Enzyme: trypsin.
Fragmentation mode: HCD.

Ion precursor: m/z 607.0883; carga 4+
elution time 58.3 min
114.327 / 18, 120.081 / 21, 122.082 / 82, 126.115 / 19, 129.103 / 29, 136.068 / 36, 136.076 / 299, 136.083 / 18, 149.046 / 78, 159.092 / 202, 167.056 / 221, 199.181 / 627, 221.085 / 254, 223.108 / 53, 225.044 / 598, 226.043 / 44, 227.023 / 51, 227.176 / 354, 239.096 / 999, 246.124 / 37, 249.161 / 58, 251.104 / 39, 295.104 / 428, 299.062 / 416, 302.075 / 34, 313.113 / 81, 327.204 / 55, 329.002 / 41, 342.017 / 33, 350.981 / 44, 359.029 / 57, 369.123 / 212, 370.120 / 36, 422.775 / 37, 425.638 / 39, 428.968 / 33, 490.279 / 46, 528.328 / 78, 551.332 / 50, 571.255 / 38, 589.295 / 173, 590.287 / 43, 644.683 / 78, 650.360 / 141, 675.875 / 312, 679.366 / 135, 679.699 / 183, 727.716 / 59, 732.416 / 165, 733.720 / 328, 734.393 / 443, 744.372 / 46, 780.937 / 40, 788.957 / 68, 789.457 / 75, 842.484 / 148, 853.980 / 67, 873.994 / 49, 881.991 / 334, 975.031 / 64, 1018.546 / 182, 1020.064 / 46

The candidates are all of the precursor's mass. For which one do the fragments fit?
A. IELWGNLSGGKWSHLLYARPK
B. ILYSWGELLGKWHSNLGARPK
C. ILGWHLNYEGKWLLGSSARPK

B, which is ILYSWGELLGKWHSNLGARPK.

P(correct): 99%
Ion assignments:
mz,ion
129.10,y1-H2O
136.08,immonium Y
159.09,immonium W
199.18,a2
227.18,b2
490.28,y9++
528.33,y5
650.36,y17+++
675.88,y12++
679.37,y18+++
679.70,y18+++ M+1
732.42,y13++
733.72,y19+++
788.96,y14++
789.46,y14++ M+1
842.48,y8
881.99,y16++
975.03,y17++
1018.55,y18++